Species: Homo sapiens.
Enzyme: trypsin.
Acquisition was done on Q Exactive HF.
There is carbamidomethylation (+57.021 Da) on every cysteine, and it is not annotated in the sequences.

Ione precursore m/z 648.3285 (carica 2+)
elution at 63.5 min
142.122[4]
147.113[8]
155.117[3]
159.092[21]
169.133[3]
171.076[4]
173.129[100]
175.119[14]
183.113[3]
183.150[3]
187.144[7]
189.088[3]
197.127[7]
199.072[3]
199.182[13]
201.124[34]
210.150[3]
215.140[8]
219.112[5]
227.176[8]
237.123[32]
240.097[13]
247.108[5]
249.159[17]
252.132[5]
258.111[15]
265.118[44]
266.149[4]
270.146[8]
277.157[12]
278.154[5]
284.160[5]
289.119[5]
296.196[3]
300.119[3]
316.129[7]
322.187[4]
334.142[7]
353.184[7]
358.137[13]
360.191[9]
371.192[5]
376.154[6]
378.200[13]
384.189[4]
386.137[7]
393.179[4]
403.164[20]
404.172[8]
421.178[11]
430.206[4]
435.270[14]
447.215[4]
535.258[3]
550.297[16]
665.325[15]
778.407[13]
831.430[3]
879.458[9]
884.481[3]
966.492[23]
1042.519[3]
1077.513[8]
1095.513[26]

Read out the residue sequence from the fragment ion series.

Precursor: m/z 648.3285; charge: 2+; neutral mass: 1294.642 Da.

y series read C-terminus first; origin at water plus a proton (19.018):
y1 175.119: +156.101 = R
y2 322.187: +147.068 = F
y3 435.270: +113.083 = L/I
y4 550.297: +115.027 = D
y5 665.325: +115.028 = D
y6 778.407: +113.082 = L/I
y7 879.458: +101.051 = T
y8 966.492: +87.034 = S
Interval from the last y ion to the full peptide (MH+): 329.16 = an unresolved gap

That gives (329.16 Da)STLDDLFR; these steps do not settle the rest. Read L as L or I.

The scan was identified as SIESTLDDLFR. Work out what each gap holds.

329.16 = SIE (calculated 329.159)
The peptide's calculated mass is 1294.640 Da.

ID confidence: 99%
Peak assignments:
175.12	y1
322.19	y2
435.27	y3
550.30	y4
665.33	y5
778.41	y6
879.46	y7
966.49	y8
201.12	b2
1077.51	y9-H2O
183.11	b2-H2O
173.13	a2